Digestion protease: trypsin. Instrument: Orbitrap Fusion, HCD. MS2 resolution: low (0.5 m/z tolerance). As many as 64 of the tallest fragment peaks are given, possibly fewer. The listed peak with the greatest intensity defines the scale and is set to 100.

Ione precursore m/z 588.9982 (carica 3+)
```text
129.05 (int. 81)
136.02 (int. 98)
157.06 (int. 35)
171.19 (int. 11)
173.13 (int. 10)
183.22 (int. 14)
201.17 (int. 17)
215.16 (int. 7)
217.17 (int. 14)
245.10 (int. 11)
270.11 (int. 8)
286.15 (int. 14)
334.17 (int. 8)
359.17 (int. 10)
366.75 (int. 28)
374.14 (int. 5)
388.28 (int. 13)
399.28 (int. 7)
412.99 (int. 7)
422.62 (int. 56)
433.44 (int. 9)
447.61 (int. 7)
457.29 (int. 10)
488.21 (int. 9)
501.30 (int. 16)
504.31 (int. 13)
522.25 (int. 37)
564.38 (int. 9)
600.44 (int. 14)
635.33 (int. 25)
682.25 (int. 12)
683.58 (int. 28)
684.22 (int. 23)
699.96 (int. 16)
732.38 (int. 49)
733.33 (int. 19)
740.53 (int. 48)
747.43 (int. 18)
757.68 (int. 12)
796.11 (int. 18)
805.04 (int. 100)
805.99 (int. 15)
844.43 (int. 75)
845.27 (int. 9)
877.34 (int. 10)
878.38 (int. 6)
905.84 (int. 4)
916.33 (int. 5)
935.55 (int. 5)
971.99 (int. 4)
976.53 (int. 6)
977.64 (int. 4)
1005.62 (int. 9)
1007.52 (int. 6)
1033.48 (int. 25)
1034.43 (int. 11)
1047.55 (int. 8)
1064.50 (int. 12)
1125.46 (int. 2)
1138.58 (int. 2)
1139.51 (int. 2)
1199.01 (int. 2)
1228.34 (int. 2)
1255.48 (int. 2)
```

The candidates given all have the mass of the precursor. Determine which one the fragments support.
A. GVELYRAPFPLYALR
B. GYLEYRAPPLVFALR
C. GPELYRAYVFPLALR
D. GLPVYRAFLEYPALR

Chosen: A (GVELYRAPFPLYALR).

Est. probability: 0.99
Ions assigned:
y3	359.17
y4	522.25
y5	635.33
y6	732.38
y6(2+)	366.75
y8	976.53
y9	1047.55
y11(2+)	684.22
y12(2+)	740.53
y13(2+)	805.04
b2	157.06
b3	286.15
b4	399.28
b9	1033.48
y2-H2O	270.11
y4-H2O	504.31
a2	129.05
b14(2+) or y13-H2O(2+)	796.11
immonium Y	136.02
y6+i	733.33
y8+i	977.64
b9+i	1034.43